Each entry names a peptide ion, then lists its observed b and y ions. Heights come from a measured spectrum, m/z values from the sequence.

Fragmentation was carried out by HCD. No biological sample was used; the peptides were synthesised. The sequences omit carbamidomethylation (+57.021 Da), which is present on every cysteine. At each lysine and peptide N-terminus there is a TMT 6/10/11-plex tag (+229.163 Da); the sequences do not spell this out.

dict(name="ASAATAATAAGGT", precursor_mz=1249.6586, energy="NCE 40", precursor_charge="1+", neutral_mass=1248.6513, mz_array=[301.2073,388.2393,459.2765,530.3136,631.3613,702.3984,773.4355,874.4832,945.5203], intensity_array=[43.0,76.0,100.0,94.0,81.0,60.0,40.0,19.0,3.0], ion=["b1","b2","b3","b4","b5","b6","b7","b8","b9"])

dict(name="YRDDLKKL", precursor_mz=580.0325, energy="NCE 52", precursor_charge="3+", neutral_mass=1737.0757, mz_array=[275.1710,332.6844,390.1979,393.2336,423.8125,480.3545,489.3598,549.3347,664.3616,779.3885,892.4726], intensity_array=[20.0,10.9,14.6,54.5,10.9,18.2,56.3,49.1,43.6,100.0,21.8], ion=["b2++","b3++","b4++","b1","y3++","y4++","y2","b2","b3","b4","b5"])

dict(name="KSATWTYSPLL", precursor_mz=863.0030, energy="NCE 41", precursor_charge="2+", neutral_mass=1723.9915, mz_array=[132.1019,245.1860,342.2387,429.2708,516.8157,567.3396,587.4281,648.8713,674.4601,692.3873,693.3818,745.4973,846.5449,1032.6243,1133.6719,1296.7352,1383.7672], intensity_array=[2.7,50.7,36.0,2.7,96.0,100.0,60.0,20.0,29.3,12.0,4.0,37.3,56.0,18.7,16.0,4.0,2.7], ion=["y1","y2","y3","y4","b5++","b6++","b1","b7++","b2","b8++","y6","b3","b4","b5","b6","b7","b8"])

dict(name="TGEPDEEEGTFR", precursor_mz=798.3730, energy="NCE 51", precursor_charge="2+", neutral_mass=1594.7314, mz_array=[175.1190,322.1874,331.2179,388.2393,423.2350,480.2565,517.2819,609.2991,614.3347,729.3616,738.3417,858.4042,867.3843,982.4113,987.4468,1079.4640], intensity_array=[100.0,20.0,42.0,41.0,5.0,32.0,77.0,12.0,4.0,46.0,5.0,10.0,8.0,1.0,2.0,3.0], ion=["y1","y2","b1","b2","y3","y4","b3","y5","b4","b5","y6","b6","y7","y8","b7","y9"])

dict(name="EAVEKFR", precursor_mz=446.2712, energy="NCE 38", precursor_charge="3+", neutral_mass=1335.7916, mz_array=[175.1190,322.1874,340.2263,359.2128,430.2499,454.2818,489.8003,508.3130,529.3184,658.3609,808.4879,978.5934], intensity_array=[65.0,6.0,33.0,33.0,66.0,6.0,52.0,100.0,35.0,31.0,7.0,6.0], ion=["y1","y2","y3++","b1","b2","y5++","y6++","b5++","b3","b4","y4","y6"])

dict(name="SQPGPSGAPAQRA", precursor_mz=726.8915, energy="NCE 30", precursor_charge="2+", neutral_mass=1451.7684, mz_array=[246.1561,317.2022,374.2146,427.7276,445.2608,504.7647,542.3136,568.7940,599.3350,613.3416,670.3631,682.3676,757.3951,783.4199,840.4413,854.4479,911.4784,1008.5312,1079.5682,1136.5807,1207.6268], intensity_array=[2.0,29.0,2.0,2.0,100.0,5.0,17.0,3.0,10.0,3.0,5.0,26.0,2.0,5.0,6.0,8.0,31.0,78.0,4.0,7.0,2.0], ion=["y2","b1","y3","y9++","b2","y11++","b3","y12++","b4","y6","y7","b12++","y8","b6","b7","y9","b8","b9","b10","y12","b11"])

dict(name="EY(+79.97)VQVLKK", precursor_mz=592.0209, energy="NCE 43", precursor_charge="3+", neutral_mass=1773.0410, mz_array=[359.2128,367.2704,376.2757,423.8125,473.3467,537.3760,586.9102,602.2424,699.8936,701.3109,708.4250,733.5336,829.3694,846.6177,928.4379,945.6861,1041.5220,1073.7446], intensity_array=[59.0,16.0,100.0,28.0,21.0,29.0,22.0,49.0,20.0,39.0,19.0,23.0,56.0,30.0,32.0,13.0,18.0,9.0], ion=["b1","y2++","y1","y3++","y4++","y5++","y6++","b2","b7++","b3","y7++","y2","b4","y3","b5","y4","b6","y5"])

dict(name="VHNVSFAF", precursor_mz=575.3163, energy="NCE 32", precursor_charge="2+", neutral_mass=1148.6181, mz_array=[166.0863,237.1234,329.2386,340.2081,383.7241,457.2583,466.2975,492.7769,580.3405,679.4089,766.4409,913.5093,984.5464], intensity_array=[22.8,24.6,7.0,75.4,100.0,21.1,26.3,17.5,43.8,31.6,40.4,14.0,7.0], ion=["y1","y2","b1","b4++","b5++","b6++","b2","b7++","b3","b4","b5","b6","b7"])

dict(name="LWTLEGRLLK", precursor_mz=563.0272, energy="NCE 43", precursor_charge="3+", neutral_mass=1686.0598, mz_array=[343.2543,376.2757,379.7761,408.2869,472.8082,489.3598,529.3336,543.3189,579.8740,599.8609,602.4438,630.3813,656.4030,672.9137,743.4653,815.5665,872.5079,929.5294,944.6090,1057.6931,1158.7407,1344.8201], intensity_array=[69.0,97.0,5.0,100.0,5.0,74.0,50.0,29.0,15.0,4.0,45.0,60.0,6.0,45.0,27.0,4.0,21.0,6.0,2.0,3.0,4.0,2.0], ion=["b1","y1","y4++","y5++","y6++","y2","b2","b7++","y8++","b8++","y3","b3","b9++","y9++","b4","y5","b5","b6","y6","y7","y8","y9"])

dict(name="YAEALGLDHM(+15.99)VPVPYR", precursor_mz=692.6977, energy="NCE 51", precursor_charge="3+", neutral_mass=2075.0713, mz_array=[175.1190,338.1823,393.2336,435.2350,464.2707,534.3035,593.3132,600.3165,631.3562,664.3503,730.4246,777.4344,834.4559,947.5400,1062.5669], intensity_array=[53.0,5.0,46.0,29.0,39.0,4.0,100.0,3.0,28.0,73.0,9.0,17.0,29.0,3.0,12.0], ion=["y1","y2","b1","y3","b2","y4","b3","b9++","y5","b4","y6","b5","b6","b7","b8"])